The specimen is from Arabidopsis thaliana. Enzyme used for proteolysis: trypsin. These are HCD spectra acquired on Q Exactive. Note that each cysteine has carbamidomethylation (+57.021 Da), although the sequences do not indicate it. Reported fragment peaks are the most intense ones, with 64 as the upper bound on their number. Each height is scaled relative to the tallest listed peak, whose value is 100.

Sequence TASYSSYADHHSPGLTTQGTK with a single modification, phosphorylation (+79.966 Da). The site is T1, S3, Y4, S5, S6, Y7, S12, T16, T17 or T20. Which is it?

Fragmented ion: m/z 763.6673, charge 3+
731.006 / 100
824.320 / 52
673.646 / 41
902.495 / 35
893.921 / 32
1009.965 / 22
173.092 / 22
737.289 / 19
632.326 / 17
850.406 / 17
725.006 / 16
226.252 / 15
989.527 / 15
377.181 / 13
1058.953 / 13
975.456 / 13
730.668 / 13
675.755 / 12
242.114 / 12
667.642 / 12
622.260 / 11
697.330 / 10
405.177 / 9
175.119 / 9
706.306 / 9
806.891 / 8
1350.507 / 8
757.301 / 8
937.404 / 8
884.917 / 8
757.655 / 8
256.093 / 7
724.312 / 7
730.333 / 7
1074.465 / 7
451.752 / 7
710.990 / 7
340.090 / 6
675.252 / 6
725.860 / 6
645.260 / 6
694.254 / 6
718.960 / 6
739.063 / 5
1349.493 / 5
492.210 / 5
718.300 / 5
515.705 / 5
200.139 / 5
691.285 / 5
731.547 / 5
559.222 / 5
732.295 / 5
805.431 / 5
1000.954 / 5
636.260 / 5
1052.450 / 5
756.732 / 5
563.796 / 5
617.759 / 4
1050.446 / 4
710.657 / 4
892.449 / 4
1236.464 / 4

S3 is the site: TAS[+79.9663]YSSYADHHSPGLTTQGTK. The assignment to S3 agrees with b3 at 340.090 and y18++ at 975.456, while the assignment to Y4 does not. It is S3, and not T1, that fits b2 at 173.092 and y19++ at 1058.953. The assignment to S3 agrees with b3 at 340.090, y17++ at 893.921 and y18++ at 975.456, while the assignment to S5 does not.

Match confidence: confident
Fragment ions:
y9: 902.495
y9++: 451.752
y10: 989.527
y11++: 563.796
y12++: 632.326
y15++: 806.891
y16++: 850.406
y17++: 893.921
y18++: 975.456
y19++: 1058.953
y19+++: 706.306
b2: 173.092
b3: 340.090
b12++: 694.254
y17-H2O++: 884.917
y19-H3PO4++: 1009.965
y19-NH3++: 1050.446
b3-H3PO4: 242.114
b4-H3PO4: 405.177
b5-H3PO4: 492.210
b12-H3PO4++: 645.260
prec-H3PO4+++: 731.006
prec-H2O+++: 757.655